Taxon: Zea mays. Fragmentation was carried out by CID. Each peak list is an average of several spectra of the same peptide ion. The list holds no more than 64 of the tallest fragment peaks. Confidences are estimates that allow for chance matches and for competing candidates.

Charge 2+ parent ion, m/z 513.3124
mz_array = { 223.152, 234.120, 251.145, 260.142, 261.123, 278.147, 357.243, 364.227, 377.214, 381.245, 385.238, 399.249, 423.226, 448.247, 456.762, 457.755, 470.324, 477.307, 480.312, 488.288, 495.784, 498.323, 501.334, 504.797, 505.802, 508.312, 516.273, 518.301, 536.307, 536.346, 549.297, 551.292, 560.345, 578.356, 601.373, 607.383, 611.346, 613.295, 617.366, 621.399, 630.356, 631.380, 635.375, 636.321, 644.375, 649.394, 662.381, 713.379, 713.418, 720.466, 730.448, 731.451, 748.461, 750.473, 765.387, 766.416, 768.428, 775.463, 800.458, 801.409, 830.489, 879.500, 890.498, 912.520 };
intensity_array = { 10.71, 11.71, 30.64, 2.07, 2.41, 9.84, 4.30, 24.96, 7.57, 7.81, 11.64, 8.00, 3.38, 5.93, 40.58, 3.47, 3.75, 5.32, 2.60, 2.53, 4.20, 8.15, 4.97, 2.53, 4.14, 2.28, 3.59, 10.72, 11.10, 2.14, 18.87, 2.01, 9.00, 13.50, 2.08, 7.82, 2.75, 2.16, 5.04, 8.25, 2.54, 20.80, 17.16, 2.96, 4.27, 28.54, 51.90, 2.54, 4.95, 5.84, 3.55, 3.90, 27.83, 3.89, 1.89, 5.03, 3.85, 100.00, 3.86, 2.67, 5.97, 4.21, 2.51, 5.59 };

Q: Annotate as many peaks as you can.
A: 223.152 a(2); 251.145 b(2); 260.142 y(2)-H2O; 261.123 y(2)-NH3; 278.147 y(2); 364.227 b(3); 377.214 y(3); 385.238 LTAV internal; 399.249 LLTA internal; 448.247 y(4); 456.762 y(8)^2; 477.307 b(4); 504.797 prec-NH3^2; 549.297 y(5); 560.345 b(5)-H2O; 578.356 b(5); 621.399 a(6); 631.380 b(6)-H2O; 644.375 y(6)-H2O; 649.394 b(6); 662.381 y(6); 720.466 a(7); 730.448 b(7)-H2O; 748.461 b(7); 775.463 y(7); 879.500 b(8); 912.520 y(8)

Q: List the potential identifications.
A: LHLLTAVMK (very high)

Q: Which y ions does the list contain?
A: y2, y3, y4, y5, y6, y7 and y8.